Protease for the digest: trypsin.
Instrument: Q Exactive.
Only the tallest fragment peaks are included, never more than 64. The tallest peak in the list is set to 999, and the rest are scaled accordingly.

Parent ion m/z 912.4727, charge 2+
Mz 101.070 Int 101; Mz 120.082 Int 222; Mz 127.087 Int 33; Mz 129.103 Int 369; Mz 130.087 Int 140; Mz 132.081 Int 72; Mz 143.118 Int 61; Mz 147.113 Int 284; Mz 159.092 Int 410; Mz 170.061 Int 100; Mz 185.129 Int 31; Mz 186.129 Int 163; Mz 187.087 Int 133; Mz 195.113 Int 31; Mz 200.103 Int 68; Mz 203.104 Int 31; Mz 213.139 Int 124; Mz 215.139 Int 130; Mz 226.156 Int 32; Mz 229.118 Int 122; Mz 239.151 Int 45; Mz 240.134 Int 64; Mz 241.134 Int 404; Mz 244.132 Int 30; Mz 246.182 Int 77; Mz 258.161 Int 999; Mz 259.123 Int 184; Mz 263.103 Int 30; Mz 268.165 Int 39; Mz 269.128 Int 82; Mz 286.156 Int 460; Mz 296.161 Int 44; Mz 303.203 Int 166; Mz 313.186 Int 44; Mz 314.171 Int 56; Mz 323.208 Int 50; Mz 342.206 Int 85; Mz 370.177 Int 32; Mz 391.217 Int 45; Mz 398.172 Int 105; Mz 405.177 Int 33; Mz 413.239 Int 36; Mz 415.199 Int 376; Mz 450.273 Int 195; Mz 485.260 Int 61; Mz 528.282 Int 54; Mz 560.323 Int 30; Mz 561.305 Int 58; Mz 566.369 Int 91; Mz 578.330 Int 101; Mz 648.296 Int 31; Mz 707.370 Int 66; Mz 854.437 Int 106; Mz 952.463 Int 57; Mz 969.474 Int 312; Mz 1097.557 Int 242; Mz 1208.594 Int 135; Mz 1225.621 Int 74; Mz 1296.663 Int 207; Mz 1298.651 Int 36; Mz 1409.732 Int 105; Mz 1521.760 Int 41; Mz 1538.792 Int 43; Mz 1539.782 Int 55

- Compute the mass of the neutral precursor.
  1822.931 Da. Working: subtract the proton mass 1.00728 from the m/z, then multiply by 2.

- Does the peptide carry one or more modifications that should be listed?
  No, nothing to report.

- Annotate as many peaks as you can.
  {"y(1)": 147.113, "y(2)": 246.182, "y(3)": 303.203, "y(4)": 450.273, "y(5)": 578.330, "y(6)": 707.370, "y(7)": 854.437, "y(8)": 969.474, "y(9)": 1097.557, "y(10)": 1225.621, "y(11)": 1296.663, "y(12)": 1409.732, "y(13)": 1538.792, "b(2)": 286.156, "b(3)": 415.199, "b(4)": 528.282, "b(12)": 1521.760, "y(1)-H2O": 129.103, "y(1)-NH3": 130.087, "y(5)-NH3": 561.305, "y(10)-NH3": 1208.594, "a(2)": 258.161, "int(LA)": 185.129, "int(AQ)": 200.103, "int(VE)": 229.118, "int(DF)": 263.103, "int(ELA-H2O)": 296.161, "int(LAQ)": 313.186, "int(ELA)": 314.171, "int(VEL)": 342.206, "int(FEQ)": 405.177, "int(VELA)": 413.239, "imm. Q": 101.070, "imm. F": 120.082, "imm. W": 159.092}

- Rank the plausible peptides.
  WVELAQKDFEQFGVK
How sure: secure, 99%
Other contenders: nothing close

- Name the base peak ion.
  m/z 258.161 is identified as a(2), representing the first 2 residues (WV), charge 1+, minus CO.

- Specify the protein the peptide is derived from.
  PrrA (A0A191VM84, Treponema phagedenis), residues 188 to 202; the same sequence is also encoded elsewhere (other genes: 7).

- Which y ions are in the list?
  y1, y2, y3, y4, y5, y6, y7, y8, y9, y10, y11, y12 and y13.